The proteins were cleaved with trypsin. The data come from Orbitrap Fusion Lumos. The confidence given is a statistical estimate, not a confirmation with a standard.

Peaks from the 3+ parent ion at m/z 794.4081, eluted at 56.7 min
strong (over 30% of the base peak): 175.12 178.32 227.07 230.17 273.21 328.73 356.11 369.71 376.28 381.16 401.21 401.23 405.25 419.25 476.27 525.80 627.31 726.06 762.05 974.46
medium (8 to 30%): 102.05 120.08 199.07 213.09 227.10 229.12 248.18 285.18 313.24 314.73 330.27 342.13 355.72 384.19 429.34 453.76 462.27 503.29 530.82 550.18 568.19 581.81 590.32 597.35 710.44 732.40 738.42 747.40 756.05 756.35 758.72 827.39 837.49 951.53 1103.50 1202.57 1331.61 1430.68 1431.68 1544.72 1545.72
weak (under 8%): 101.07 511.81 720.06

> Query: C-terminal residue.
Arginine (R).

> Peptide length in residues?
Its length is 16 residues.

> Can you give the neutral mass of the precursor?
That works out to 2380.202 Da: (m/z − 1.00728) × 3.

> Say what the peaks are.
175.12: y1+ +R, 401.21: y3+ +PE, 627.31: y5+ +PE, 756.35: y6+ +E, 827.39: y7+ +A, 974.46: y8+ +F, 1103.50: y9+ +E, 1202.57: y10+ +V, 1331.61: y11+ +E, 1430.68: y12+ +V, 1544.72: y13+ +N, 381.16: b1+ +[TMT6plex]-C[Trioxidation], 738.42: b2+ +K[TMT6plex], 369.71: b2++, 837.49: b3+ +V, 419.25: b3++, 951.53: b4+ +N, 476.27: b4++, 525.80: b5++ +V, 590.32: b6++ +E, 384.19: y3-NH3+, 581.81: b6-NH3++, 227.10: internal EP, 229.12: internal VE, 102.05: imm. E, 120.08: imm. F, 230.17: cleaved tag, 1431.68: y12+ M+1, 1545.72: y13+ M+1

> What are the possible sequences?
[TMT6plex]-C[Trioxidation]K[TMT6plex]VNVEVEFAEPEPER
Certainty: fairly confident, 90%

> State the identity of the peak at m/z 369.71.
The peak at m/z 369.71 belongs to b2++, i.e. the first 2 residues (CK), charge 2+.

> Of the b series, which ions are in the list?
b1, b2, b3, b4, b5 and b6.